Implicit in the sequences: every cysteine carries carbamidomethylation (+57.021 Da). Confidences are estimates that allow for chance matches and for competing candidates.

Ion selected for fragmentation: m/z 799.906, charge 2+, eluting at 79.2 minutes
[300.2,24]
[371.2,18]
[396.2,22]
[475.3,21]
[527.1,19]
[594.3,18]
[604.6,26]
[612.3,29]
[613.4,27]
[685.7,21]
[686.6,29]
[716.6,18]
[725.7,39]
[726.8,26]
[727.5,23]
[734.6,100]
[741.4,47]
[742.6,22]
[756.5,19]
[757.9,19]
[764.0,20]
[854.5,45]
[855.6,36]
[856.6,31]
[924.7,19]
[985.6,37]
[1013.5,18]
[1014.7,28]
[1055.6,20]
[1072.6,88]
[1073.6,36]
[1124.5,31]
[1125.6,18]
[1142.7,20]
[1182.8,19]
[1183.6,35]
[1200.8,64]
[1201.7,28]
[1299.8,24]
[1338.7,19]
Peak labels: y_4 (475.3), y_5 (612.3), y_6 (741.4), y_7 (854.5), y_8 (985.6), y_9 (1072.6), y_10 (1200.8), y_11 (1299.8), y_13^2+ (734.6), b_3 (300.2), b_10 (1124.5), b_12 (1338.7), y_5-H2O (594.3), y_9-NH3 (1055.6), y_10-NH3 (1183.6), b_7-H2O (727.5), a_4 (371.2), y_6 iso1 (742.6), y_9 iso1 (1073.6), b_10 iso1 (1125.6), y_10 iso1 (1201.7)
Proposed peptides: {"MPAVQSMIEHTLNK": "confident, 99%"}
Chemical formula: C68H115N19O21S2
Calculated monoisotopic mass: 1597.7956 Da
Intensity explained: 62%
Backbone bonds with an ion: 10 of 13
From protein: Chaperone protein DnaK (dnaK, Q49539)
Observed mass: 1597.797 Da

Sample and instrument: Species listed for the study: Mesomycoplasma hyopneumoniae 232 and Mycoplasma feriruminatoris. Conditions of this sample: strain: 232; material: cells; medium: Hayflick medium without glucose with 0.5% sodium pyruvate; time: 48 h growth. Cleavage enzyme: trypsin. Setup: LTQ Orbitrap Velos, CID. Fragment tolerance: 0.5 m/z.